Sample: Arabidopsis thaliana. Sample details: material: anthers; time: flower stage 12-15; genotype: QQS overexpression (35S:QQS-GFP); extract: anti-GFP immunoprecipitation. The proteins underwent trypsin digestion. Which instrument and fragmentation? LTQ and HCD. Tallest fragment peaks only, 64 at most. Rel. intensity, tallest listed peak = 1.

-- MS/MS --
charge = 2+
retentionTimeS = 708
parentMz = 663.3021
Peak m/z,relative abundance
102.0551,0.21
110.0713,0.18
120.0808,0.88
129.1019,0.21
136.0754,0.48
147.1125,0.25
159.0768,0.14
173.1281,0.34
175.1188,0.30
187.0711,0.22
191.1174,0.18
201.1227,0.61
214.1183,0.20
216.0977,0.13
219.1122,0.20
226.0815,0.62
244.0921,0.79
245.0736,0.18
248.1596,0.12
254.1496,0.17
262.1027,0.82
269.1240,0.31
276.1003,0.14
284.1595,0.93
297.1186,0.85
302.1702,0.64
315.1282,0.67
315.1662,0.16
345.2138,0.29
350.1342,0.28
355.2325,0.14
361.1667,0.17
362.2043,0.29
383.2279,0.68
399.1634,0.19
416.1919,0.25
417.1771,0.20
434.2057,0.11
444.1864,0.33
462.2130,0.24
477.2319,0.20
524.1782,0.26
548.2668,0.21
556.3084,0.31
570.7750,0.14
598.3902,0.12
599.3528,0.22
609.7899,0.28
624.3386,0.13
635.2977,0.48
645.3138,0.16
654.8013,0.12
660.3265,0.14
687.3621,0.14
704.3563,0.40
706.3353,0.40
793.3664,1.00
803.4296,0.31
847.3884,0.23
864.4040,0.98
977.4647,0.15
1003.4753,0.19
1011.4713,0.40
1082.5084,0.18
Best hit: ENAFASASADNTK
Confidence: high, 99%
Modifications: none; Observed mass: 1324.590 Da; Residues the ladder does not order: E1-N2
Peak identities: 147.1125 [y1], 248.1596 [y2], 362.2043 [y3], 477.2319 [y4], 548.2668 [y5], 635.2977 [y6], 706.3353 [y7], 793.3664 [y8], 864.4040 [y9], 1011.4713 [y10], 1082.5084 [y11], 244.0921 [b2], 315.1282 [b3], 129.1019 [y1-18], 226.0815 [b2-18], 297.1186 [b3-18], 444.1864 [b4-18], 102.0551 [a1], 216.0977 [a2], 159.0768 [int AS], 187.0711 [int AD], 191.1174 [int AF-28], 219.1122 [int AF], 120.0808 [immonium F]